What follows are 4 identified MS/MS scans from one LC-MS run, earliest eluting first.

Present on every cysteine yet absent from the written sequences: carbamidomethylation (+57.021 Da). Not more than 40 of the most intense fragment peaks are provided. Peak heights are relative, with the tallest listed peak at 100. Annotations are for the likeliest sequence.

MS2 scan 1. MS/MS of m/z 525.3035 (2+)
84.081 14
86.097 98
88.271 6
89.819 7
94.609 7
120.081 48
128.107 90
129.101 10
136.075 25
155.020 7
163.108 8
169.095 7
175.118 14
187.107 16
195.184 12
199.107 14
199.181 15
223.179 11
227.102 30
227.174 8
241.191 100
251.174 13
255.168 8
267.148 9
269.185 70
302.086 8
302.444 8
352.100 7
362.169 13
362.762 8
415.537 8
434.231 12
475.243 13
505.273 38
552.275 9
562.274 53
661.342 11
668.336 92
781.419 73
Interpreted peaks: 175.118 -> y1; 668.336 -> y6; 781.419 -> y7; 269.185 -> b2; 251.174 -> b2-H2O; 128.107 -> a1; 241.191 -> a2; 199.181 -> internal-LL-CO; 227.174 -> internal-LL; 86.097 -> immonium L/I; 120.081 -> immonium F
Proposed sequence: [Acetyl]-ILLTFSTGR
Reliability: probable, 90%

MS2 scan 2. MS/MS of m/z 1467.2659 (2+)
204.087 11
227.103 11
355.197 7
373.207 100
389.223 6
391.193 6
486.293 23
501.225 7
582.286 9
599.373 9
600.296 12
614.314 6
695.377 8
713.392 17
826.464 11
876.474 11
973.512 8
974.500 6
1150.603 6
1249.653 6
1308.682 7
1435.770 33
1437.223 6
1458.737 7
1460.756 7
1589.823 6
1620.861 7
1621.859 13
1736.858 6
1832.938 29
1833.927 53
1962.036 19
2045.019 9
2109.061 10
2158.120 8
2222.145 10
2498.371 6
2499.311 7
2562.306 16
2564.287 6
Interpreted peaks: 373.207 -> y3; 486.293 -> y4; 599.373 -> y5; 876.474 -> y7; 1620.861 -> y15; 1832.938 -> y17; 501.225 -> b5; 600.296 -> b6; 713.392 -> b7; 826.464 -> b8; 973.512 -> b9; 355.197 -> y3-H2O; 582.286 -> b6-H2O; 695.377 -> b7-H2O; 1458.737 -> prec-NH3 2+; 227.103 -> internal-PE; 389.223 -> internal-LM[Oxidation]K; 1621.859 -> y15 M+1; 1833.927 -> y17 M+1
Proposed sequence: AVDQSVLLM[Oxidation]KPDAELSASSVYNLLPEK
Reliability: probable, 90%

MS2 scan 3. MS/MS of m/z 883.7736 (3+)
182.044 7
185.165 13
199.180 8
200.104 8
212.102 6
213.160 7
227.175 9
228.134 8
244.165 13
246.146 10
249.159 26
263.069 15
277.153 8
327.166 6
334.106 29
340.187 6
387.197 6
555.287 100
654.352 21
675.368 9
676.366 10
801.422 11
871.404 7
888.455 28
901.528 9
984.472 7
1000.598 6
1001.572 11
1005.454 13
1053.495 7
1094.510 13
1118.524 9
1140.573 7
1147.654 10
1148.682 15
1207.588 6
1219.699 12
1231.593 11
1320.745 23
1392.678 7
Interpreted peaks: 387.197 -> y3; 555.287 -> y5; 654.352 -> y6; 801.422 -> y7; 888.455 -> y8; 1392.678 -> y12; 277.153 -> b2; 249.159 -> a2
Proposed sequence: LYSDWLSVGHVDEFLSFVPAPDR
Reliability: probable, 90%
Apparently also in the isolation window: DM[Oxidation]ALTAFVLISLQEAK, 2+, precursor 883.47. Ions: 263.069 -> b2; 334.106 -> b3; 675.368 -> y6; 901.528 -> y8; 1000.598 -> y9

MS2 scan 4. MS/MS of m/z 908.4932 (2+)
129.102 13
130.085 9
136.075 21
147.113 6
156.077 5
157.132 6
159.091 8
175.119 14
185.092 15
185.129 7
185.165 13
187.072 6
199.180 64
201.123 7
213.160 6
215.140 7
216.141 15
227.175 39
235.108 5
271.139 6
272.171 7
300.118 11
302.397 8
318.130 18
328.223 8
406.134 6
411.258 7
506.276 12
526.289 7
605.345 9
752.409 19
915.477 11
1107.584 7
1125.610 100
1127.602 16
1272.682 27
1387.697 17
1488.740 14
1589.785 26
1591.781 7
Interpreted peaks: 175.119 -> y1; 506.276 -> y4; 605.345 -> y5; 752.409 -> y6; 915.477 -> y7; 1125.610 -> y9; 1272.682 -> y10; 1387.697 -> y11; 1488.740 -> y12; 1589.785 -> y13; 227.175 -> b2; 328.223 -> b3; 411.258 -> b4-H2O; 526.289 -> b5-H2O; 199.180 -> a2; 185.165 -> internal-VI-CO; 213.160 -> internal-VI; 215.140 -> internal-IT; 300.118 -> internal-TTD-H2O; 318.130 -> internal-TTD; 136.075 -> immonium Y
Proposed sequence: IITTDFPLYFVIMSR
Reliability: secure, 99%

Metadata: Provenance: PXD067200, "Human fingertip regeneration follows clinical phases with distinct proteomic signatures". The sample was obtained from Homo sapiens. Conditions of this sample: material: wound fluid; clinical group: fingertip amputation wound; treatment: silicone finger cap. The proteins had been digested by trypsin. Measurements were performed with Q Exactive HF as the instrument.